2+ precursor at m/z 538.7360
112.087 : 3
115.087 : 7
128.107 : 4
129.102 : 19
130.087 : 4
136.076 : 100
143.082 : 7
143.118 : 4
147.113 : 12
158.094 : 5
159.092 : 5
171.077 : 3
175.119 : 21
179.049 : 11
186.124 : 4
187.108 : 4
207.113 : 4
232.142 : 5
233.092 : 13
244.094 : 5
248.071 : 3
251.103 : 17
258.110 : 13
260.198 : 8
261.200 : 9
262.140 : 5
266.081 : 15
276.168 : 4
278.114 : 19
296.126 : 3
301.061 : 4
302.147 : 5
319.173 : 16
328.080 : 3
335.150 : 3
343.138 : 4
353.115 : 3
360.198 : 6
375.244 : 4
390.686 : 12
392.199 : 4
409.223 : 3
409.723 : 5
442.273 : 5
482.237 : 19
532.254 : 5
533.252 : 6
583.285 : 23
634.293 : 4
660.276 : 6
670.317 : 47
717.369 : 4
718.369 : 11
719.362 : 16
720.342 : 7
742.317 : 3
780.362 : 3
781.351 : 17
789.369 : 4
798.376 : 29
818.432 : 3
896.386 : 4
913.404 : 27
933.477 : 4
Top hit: YDQSTYSGR (99%)
Modifications: none | Molecular formula: C45H65N13O18 | Calculated mass: 1075.4571 Da | Error: +0.4 ppm | Bond coverage: 8 of 8 | Source protein: Sidoreflexin (101736404, A0A8R2AIY4) | Species: Bombyx mori
Assignments: {"112.087": "R-NH3 immonium", "136.076": "Y immonium", "158.094": "y_1-NH3", "175.119": "y_1", "232.142": "y_2", "244.094": "internal DQ", "251.103": "a_2", "302.147": "y_3-NH3", "319.173": "y_3", "390.686": "y_7-H2O++", "482.237": "y_4", "583.285": "y_5", "670.317": "y_6", "780.362": "y_7-H2O", "781.351": "y_7-NH3", "798.376": "y_7", "913.404": "y_8"}

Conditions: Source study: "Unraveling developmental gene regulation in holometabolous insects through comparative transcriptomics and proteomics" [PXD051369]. Species sampled: Bombyx mori. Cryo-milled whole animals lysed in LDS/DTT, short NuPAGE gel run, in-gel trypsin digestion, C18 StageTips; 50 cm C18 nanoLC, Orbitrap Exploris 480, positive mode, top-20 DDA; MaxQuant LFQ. Sample details: material: whole animal; time: pupa, day 3 post-pupation; stage: pupa. Enzyme: trypsin. Recorded with HCD fragmentation (instrument: Orbitrap Exploris 480).